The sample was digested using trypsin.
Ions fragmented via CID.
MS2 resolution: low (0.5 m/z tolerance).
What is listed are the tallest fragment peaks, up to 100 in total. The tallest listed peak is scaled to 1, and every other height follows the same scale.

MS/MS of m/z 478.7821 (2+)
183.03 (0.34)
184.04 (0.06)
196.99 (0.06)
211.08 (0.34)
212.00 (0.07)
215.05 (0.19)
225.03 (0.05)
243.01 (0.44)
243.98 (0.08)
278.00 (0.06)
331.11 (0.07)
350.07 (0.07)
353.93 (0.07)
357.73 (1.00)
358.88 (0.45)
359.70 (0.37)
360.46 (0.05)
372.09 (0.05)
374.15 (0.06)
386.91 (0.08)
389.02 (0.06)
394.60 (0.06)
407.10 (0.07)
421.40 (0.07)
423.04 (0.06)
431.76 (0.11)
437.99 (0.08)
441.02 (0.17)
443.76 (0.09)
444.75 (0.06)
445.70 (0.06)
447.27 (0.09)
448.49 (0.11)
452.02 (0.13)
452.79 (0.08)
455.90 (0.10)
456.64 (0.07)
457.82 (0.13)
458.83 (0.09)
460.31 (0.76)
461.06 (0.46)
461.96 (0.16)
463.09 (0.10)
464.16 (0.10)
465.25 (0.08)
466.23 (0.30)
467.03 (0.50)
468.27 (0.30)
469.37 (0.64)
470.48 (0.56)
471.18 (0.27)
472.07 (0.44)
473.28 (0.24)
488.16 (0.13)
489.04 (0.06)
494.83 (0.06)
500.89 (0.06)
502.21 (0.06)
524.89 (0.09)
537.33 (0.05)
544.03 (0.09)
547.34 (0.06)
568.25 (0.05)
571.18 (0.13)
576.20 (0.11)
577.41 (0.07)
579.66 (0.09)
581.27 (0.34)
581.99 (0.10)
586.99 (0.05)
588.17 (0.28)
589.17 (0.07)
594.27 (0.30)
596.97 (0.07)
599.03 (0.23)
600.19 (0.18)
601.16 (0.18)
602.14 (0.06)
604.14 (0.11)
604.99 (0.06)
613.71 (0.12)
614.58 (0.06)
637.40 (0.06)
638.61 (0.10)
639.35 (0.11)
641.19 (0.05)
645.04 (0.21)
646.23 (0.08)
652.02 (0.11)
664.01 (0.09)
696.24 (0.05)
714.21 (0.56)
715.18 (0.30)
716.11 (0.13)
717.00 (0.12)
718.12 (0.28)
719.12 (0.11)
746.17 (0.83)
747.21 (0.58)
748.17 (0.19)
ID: PLFGANLPK - 50%
Precursor neutral mass: 955.550 Da
Fragment ions:
y7 746.17
p-H2O 2+ 469.37
a2 183.03
b2 211.08
y4 471.18
y6 599.03
b7-NH3 696.24